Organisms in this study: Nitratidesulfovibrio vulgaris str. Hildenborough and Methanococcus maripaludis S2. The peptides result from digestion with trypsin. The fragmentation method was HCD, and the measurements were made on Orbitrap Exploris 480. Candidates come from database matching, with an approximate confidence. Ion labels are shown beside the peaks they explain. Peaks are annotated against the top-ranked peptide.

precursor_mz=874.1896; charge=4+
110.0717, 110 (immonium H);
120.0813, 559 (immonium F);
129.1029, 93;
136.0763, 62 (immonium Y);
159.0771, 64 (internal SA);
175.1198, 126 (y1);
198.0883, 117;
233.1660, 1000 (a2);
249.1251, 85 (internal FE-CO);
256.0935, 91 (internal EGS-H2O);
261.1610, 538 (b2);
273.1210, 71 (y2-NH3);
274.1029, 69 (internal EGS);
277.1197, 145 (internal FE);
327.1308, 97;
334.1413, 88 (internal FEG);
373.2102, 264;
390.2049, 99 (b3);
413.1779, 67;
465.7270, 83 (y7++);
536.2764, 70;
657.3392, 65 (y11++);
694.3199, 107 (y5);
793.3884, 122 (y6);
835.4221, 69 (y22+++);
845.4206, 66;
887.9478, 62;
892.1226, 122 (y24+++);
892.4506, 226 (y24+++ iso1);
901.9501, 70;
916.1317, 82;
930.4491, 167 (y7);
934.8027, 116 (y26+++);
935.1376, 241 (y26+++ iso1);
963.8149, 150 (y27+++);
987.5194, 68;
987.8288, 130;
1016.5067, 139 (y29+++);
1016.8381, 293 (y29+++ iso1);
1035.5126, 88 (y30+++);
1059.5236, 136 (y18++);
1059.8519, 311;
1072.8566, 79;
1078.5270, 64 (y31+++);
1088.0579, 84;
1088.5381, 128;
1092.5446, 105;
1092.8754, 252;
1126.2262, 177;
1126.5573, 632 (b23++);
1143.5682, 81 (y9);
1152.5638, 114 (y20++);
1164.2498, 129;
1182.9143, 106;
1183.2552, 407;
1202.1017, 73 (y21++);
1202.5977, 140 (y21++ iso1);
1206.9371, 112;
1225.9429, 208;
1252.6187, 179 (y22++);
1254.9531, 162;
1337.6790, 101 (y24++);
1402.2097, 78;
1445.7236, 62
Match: LFEGSASGAGLTVEGALREGYDAVNVHVEQFDR (99%)
Modifications: none
Monoisotopic mass: 3492.6910 Da
Precursor error: +11.0 ppm
Matched intensity: 65%
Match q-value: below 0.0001
Organism: Nitratidesulfovibrio vulgaris
Order not fixed by the main ion series: L1-F2, S5-A6, G8-A9, G10-L11, E14-G15, A16-D22, N25-V26, E29-D32